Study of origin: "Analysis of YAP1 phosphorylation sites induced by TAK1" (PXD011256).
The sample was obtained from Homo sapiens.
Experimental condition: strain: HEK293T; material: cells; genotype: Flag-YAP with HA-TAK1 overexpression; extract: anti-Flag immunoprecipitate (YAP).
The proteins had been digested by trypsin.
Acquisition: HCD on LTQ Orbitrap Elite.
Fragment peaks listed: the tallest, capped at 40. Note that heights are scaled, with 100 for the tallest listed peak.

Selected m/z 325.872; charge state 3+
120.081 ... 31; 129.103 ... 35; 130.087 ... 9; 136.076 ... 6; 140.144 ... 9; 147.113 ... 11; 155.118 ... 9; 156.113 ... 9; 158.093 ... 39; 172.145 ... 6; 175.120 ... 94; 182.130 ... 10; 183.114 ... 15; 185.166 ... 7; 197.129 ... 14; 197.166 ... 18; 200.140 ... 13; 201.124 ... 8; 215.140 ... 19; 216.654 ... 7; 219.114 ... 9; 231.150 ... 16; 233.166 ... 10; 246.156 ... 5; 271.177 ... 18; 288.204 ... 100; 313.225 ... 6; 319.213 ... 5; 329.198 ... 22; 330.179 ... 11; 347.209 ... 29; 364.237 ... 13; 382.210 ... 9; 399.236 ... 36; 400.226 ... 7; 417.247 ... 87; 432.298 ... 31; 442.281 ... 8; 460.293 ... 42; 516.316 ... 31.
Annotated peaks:
175.120: y1
288.204: y2
417.247: y3
516.316: y4
200.140: b2
347.209: b3
460.293: b4
158.093: y1-NH3
271.177: y2-NH3
399.236: y3-H2O
182.130: b2-H2O
183.114: b2-NH3
329.198: b3-H2O
330.179: b3-NH3
442.281: b4-H2O
172.145: a2
319.213: a3
432.298: a4
219.114: int(AF)
120.081: Imm-F
Call: KAFIVELR, probability 99%
Modified residues: none
Theoretical neutral mass: 974.5913 Da
Explained intensity: 74%
Bond coverage: 6 of 7
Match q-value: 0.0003
From protein: Mitogen-activated protein kinase kinase kinase 7 (MAP3K7, O43318)
Residues: 72-79
Taxon: Homo sapiens
Neutral mass: 974.594 Da